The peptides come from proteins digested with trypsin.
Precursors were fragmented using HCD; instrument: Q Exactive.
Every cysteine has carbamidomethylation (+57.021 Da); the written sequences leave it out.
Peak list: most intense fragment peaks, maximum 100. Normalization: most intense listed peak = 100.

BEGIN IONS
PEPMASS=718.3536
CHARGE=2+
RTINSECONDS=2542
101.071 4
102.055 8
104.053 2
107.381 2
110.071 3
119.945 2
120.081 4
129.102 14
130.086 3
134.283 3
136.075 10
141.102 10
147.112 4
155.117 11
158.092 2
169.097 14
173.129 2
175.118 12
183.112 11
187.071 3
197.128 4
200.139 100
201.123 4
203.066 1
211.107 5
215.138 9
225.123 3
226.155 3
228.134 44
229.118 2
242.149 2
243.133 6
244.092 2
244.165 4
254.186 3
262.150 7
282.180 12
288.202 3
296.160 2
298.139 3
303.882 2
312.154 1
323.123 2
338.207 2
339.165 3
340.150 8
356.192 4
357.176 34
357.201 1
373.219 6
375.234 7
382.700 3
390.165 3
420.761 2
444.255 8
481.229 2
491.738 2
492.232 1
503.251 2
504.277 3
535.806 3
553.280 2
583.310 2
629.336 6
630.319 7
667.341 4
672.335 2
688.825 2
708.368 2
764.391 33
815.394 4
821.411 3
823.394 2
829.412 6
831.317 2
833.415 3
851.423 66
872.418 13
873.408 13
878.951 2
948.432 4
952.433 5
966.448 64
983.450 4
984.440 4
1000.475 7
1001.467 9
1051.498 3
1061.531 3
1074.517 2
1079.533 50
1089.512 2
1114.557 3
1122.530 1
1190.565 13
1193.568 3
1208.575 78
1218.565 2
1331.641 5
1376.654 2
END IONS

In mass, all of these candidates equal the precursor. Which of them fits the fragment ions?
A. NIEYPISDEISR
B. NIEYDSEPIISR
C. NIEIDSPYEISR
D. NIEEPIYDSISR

Chosen: C (NIEIDSPYEISR).

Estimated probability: 0.99
Peaks accounted for:
| m/z | ion |
|---|---|
| 102.055 | immonium E |
| 136.075 | immonium Y |
| 158.092 | y1-NH3 |
| 173.129 | internal IS-CO |
| 175.118 | y1 |
| 183.112 | internal IS-H2O |
| 200.139 | a2 |
| 201.123 | internal IS |
| 203.066 | internal DS |
| 211.107 | b2-NH3 |
| 215.138 | internal IE-CO |
| 225.123 | internal IE-H2O |
| 228.134 | b2 |
| 229.118 | internal ID |
| 243.133 | internal IE |
| 262.150 | y2 |
| 339.165 | b3-H2O |
| 340.150 | b3-NH3 |
| 357.176 | b3 |
| 375.234 | y3 |
| 382.700 | y6^2 |
| 390.165 | internal PYE |
| 503.251 | internal PYEI |
| 504.277 | y4 |
| 667.341 | y5 |
| 764.391 | y6 |
| 833.415 | y7-H2O |
| 851.423 | y7 |
| 948.432 | y8-H2O |
| 966.448 | y8 |
| 1061.531 | y9-H2O |
| 1079.533 | y9 |
| 1190.565 | y10-H2O |
| 1208.575 | y10 |